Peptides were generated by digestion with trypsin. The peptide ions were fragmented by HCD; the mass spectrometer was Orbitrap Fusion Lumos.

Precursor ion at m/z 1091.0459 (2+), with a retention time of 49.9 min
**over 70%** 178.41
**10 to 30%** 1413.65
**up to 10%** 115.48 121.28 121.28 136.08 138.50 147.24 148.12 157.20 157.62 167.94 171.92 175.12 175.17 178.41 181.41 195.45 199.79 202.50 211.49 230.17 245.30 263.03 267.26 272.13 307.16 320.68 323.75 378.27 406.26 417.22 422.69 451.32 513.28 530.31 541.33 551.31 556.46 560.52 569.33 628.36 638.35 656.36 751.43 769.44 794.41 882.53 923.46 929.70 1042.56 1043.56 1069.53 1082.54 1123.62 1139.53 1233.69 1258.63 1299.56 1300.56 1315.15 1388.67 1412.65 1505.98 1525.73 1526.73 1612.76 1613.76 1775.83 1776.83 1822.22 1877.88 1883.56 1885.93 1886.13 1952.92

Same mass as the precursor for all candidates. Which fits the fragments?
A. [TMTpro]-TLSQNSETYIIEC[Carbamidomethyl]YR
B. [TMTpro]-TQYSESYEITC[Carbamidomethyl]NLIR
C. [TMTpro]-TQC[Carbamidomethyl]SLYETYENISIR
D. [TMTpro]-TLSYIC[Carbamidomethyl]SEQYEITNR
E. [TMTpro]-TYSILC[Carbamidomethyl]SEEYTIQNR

E, which is [TMTpro]-TYSILC[Carbamidomethyl]SEEYTIQNR. Matched fragment ions of the b and y series: 3 for A, 3 for B, 3 for C, 11 for D and 18 for E.

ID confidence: 0.99
Ion assignments: imm Y at 136.08, y1+ at 175.12, y2-NH3+ at 272.13, a1+ at 378.27, b1+ at 406.26, y3+ at 417.22, y4-NH3+ at 513.28, y4+ at 530.31, a2+ at 541.33, b2-H2O+ at 551.31, b2+ at 569.33, a3+ at 628.36, b3-H2O+ at 638.35, b3+ at 656.36, b4-H2O+ at 751.43, b4+ at 769.44, y6+ at 794.41, b5+ at 882.53, y7+ at 923.46, b6+ at 1042.56, y9+ at 1139.53, b8+ at 1258.63, y10+ at 1299.56, y10+ isotope at 1300.56, y11+ at 1412.65, y12+ at 1525.73, y12+ isotope at 1526.73, y13+ at 1612.76, y13+ isotope at 1613.76, y14+ at 1775.83, y14+ isotope at 1776.83